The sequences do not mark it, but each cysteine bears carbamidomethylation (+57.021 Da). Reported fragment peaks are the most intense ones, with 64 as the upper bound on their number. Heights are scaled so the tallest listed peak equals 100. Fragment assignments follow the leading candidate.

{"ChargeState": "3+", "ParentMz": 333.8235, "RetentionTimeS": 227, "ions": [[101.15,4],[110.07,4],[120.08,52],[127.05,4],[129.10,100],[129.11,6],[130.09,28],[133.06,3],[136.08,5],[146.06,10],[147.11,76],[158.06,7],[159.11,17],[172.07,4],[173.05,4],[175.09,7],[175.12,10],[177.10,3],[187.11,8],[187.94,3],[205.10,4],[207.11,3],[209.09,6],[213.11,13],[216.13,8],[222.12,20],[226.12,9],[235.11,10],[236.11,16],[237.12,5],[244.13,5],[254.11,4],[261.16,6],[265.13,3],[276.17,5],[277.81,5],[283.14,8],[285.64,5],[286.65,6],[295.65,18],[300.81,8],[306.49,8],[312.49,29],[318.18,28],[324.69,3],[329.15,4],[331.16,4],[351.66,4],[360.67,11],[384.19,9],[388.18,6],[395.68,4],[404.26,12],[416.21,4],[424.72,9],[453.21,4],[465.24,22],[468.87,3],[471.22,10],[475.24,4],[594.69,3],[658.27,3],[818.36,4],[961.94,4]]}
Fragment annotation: 147.11 y1, 261.16 y2, 318.18 y3, 465.24 y4, 216.13 b2, 331.16 b3, 388.18 b4, 129.10 y1-18, 130.09 y1-17, 244.13 y2-17, 471.22 b5-64, 312.49 prec-64^3, 120.08 F immonium
Match: SKDGM[Oxidation]FGNK - 99%
PTMs: oxidation on M5
Chemical formula: C41H66N12O15S
Calculated monoisotopic mass: 998.4491 Da
Error: -0.5 ppm
Matched intensity: 52%
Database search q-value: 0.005
Precursor neutral mass: 998.449 Da
Order taken from the database: S1-K2

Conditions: The material is from Marchantia polymorpha. Recorded for this sample: run type: fraction series; material: thallus with rhizoids; pooled conditions: Tak-1, Tak-2, Mpfer-1, Mpmri-1; extract: strong cation exchange fractionation; fraction: SCX fraction 8. Protein cleavage by trypsin. The fragmentation method was HCD, and the measurements were made on Q Exactive Plus.